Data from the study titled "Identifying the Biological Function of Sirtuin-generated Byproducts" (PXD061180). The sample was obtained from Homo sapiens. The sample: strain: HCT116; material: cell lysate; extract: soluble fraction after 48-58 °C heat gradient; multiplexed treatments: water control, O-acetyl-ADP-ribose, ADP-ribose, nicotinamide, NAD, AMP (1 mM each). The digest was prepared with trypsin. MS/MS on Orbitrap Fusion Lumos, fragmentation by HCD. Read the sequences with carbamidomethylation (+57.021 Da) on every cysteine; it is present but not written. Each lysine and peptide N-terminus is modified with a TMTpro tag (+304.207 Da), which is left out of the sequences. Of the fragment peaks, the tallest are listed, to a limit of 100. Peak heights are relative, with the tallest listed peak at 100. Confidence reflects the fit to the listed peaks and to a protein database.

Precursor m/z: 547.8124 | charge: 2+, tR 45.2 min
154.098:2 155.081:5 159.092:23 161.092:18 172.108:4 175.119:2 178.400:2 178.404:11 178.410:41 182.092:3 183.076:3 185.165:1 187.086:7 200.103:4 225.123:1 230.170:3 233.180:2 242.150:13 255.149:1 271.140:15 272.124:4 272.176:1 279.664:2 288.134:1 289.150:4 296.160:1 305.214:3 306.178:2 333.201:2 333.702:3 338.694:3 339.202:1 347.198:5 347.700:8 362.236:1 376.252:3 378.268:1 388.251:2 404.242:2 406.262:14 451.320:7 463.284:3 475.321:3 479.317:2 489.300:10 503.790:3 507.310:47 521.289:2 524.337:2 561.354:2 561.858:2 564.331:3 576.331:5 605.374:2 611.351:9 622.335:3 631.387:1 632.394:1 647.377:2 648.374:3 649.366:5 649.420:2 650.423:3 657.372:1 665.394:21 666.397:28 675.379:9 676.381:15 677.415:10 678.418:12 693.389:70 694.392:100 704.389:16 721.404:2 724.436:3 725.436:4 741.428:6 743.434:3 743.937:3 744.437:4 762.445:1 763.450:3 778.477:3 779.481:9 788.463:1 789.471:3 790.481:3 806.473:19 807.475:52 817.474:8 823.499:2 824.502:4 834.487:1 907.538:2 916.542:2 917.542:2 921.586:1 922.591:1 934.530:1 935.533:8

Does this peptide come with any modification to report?
No reportable modification.

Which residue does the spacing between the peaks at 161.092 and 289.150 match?
The difference is 128.058, which corresponds to glutamine (Q), residue mass 128.059.

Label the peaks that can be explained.
161.092 = y2; 289.150 = y3; 406.262 = b1; 507.310 = b2; 693.389 = b3; 806.473 = b4; 934.530 = b5; 271.140 = y3-H2O; 272.124 = y3-NH3; 489.300 = b2-H2O; 675.379 = b3-H2O; 788.463 = b4-H2O; 378.268 = a1; 479.317 = a2; 665.394 = a3; 778.477 = a4; 159.092 = immonium W; 305.214 = tag ion

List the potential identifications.
TTWLQAA
How sure: 0.95

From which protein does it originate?
Retinoid-inducible serine carboxypeptidase (SCPEP1, Q9HB40), residues 103 to 109.

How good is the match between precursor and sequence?
Since the calculated m/z is 547.8119, the error works out to +0.9 ppm.

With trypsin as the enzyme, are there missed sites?
No site was missed.